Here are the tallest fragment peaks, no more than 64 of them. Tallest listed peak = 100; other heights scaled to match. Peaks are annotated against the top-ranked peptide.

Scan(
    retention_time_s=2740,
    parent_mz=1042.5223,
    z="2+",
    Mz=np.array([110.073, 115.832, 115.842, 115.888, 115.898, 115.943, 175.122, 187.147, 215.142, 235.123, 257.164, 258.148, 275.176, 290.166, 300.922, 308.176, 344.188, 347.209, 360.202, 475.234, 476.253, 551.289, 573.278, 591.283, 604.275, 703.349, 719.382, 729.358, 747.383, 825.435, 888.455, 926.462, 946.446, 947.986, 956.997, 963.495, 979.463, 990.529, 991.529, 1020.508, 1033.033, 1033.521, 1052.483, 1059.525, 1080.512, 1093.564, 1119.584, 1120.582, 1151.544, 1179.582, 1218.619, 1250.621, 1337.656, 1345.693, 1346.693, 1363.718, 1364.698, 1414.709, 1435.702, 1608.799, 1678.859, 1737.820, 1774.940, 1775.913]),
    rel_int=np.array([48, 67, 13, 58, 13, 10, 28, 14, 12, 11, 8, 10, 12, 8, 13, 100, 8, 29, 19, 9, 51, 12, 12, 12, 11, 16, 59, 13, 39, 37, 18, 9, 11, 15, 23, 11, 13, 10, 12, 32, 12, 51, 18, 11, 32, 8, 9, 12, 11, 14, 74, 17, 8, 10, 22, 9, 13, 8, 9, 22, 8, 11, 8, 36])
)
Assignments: y1 at 175.12, y3 at 347.21, y4 at 476.25, y5 at 591.28, y6 at 747.38, y16(2+) at 926.46, b12 at 1337.66, b14 at 1608.80, b15 at 1737.82, y5-H2O at 573.28, y9-NH3 at 1059.53, y12-NH3 at 1414.71, b17-H2O(2+) at 946.45, precursor-H2O(2+) at 1033.52, internal TGV at 258.15
Peptide matches:
#1 MTYTGVNQILTDRDEATR (good, 90%)
Modifications: none | Elemental formula: C86H142N26O32S | Monoisotopic mass: 2083.0004 Da | Precursor error: +14.2 ppm | Explained intensity: 23% | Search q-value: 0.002 | Protein: Ribonuclease R (rnr, A0A1D2JW07) | Position in protein: 372-389 | Organism: Brochothrix thermosphacta | Precursor neutral mass: 2083.030 Da | Order taken from the database: M1-T2, Y3-D12, A16-T17

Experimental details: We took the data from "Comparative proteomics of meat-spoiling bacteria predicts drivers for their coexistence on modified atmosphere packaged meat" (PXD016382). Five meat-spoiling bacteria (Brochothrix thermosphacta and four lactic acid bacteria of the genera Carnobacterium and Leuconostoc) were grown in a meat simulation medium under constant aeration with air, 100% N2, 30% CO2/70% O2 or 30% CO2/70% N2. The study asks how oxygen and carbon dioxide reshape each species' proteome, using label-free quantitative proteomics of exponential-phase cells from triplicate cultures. The sample: material: bacterial cells; medium: meat simulation medium; time: exponential growth phase. The protease here was trypsin. Spectra were acquired by HCD fragmentation; the instrument was Q Exactive HF-X.